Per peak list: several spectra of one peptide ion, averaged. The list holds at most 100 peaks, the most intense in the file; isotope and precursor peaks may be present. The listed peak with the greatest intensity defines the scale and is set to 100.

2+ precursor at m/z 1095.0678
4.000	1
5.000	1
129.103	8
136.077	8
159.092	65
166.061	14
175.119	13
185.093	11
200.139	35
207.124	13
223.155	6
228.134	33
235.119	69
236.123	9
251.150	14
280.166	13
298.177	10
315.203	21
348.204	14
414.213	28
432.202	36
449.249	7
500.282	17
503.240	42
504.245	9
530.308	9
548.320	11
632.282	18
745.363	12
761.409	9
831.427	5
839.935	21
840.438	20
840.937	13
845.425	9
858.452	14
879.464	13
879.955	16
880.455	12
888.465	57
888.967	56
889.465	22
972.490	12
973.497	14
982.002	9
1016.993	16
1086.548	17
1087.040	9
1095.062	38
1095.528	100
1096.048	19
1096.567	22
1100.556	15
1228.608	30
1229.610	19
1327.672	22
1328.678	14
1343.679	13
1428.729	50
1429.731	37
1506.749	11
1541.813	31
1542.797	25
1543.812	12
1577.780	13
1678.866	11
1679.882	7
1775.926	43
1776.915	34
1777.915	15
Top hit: NLWPHLTVQQNLIEAPC[Carbamidomethyl]R - 0.99
Chemical formula: C97H153N29O27S
Calculated monoisotopic mass: 2188.1211 Da
Backbone bonds with an ion: 15 of 17
Peak annotations:
159.092 → imm W
175.119 → y1
200.139 → a2
207.124 → int(PH-CO)
223.155 → int(HL-CO)
228.134 → b2
235.119 → int(PH)
236.123 → int(PH) 13C
251.150 → int(HL)
348.204 → int(PHL)
414.213 → b3
432.202 → y3
449.249 → int(PHLT)
503.240 → y4
504.245 → y4 13C
548.320 → int(PHLTV)
632.282 → y5
745.363 → y6
761.409 → b6
831.427 → y14-NH3 2+
839.935 → y14 2+
840.438 → y14 2+ 13C
840.937 → y14 2+ 13C2
845.425 → b7-NH3
858.452 → y7
879.464 → b15 2+
879.955 → y15-NH3 2+
880.455 → y15-NH3 2+ 13C
888.465 → y15 2+
888.967 → y15 2+ 13C
889.465 → y15 2+ 13C2
972.490 → y8
973.497 → y8 13C
1086.548 → parent-NH3 2+
1087.040 → parent-NH3 2+ 13C
1095.062 → parent 2+
1100.556 → y9
1228.608 → y10
1229.610 → y10 13C
1327.672 → y11
1328.678 → y11 13C
1428.729 → y12
1429.731 → y12 13C
1541.813 → y13
1542.797 → y13 13C
1543.812 → y13 13C2
1678.866 → y14
1679.882 → y14 13C
1775.926 → y15
1776.915 → y15 13C
1777.915 → y15 13C2

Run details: The origin of the sample is Escherichia coli. Tandem mass spectra were obtained by HCD.